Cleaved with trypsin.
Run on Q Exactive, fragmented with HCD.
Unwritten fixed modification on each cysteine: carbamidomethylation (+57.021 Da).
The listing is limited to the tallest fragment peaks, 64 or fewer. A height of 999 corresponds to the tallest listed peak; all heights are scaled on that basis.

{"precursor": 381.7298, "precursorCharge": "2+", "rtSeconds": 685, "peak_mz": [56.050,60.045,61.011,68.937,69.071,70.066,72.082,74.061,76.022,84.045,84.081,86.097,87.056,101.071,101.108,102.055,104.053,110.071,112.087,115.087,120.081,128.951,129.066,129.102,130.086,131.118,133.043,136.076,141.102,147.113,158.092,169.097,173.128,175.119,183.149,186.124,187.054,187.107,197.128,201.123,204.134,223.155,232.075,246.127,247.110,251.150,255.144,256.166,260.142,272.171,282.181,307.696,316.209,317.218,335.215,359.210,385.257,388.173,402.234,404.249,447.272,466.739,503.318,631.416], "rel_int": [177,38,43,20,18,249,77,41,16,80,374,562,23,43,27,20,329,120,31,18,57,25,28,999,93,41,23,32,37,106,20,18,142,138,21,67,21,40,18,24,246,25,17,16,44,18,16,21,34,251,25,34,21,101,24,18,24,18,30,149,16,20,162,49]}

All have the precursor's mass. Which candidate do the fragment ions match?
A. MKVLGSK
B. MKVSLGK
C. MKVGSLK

MKVSLGK, choice B.

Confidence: 0.99
Peak identities:
60.045,immonium S
72.082,immonium V
84.081,immonium K-NH3
86.097,immonium L/I
101.108,immonium K
104.053,immonium M
129.102,y1-H2O
130.086,y1-NH3
147.113,y1
186.124,y2-H2O
187.107,y2-NH3
204.134,y2
260.142,b2
307.696,y6-NH3++
316.209,y6++
317.218,y3
359.210,b3
404.249,y4
503.318,y5
631.416,y6